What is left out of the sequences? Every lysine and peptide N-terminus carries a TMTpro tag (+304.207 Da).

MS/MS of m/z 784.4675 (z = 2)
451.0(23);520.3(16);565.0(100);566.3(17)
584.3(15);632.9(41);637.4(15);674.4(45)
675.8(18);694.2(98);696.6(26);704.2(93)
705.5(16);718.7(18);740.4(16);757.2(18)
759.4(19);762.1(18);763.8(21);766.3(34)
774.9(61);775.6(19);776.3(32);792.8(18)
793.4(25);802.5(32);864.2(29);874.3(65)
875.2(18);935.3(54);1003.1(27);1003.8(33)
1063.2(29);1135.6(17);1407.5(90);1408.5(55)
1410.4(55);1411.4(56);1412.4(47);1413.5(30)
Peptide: GASIAAVEGGK (very high, 99%)
Theoretical neutral mass: 1566.9227 Da; Precursor error: -1.4 ppm; Share of listed intensity explained: 40%; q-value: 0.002; Cleavage: one end was not made by the enzyme
Peak identities: 451.0 -> y1, 520.3 -> b3, 565.0 -> y3, 694.2 -> y4, 704.2 -> b5, 757.2 -> b6-H2O, 793.4 -> y5, 864.2 -> y6, 874.3 -> b7, 875.2 -> b7 iso1, 935.3 -> y7, 1003.1 -> b8, 1135.6 -> y9

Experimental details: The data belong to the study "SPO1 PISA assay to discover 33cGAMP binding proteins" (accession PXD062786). Sample organism: Bacillus phage SPO1. Digestion was done with trypsin. How were the spectra acquired? On Orbitrap Eclipse, using CID. Expect fragment mass errors of up to 0.5 m/z.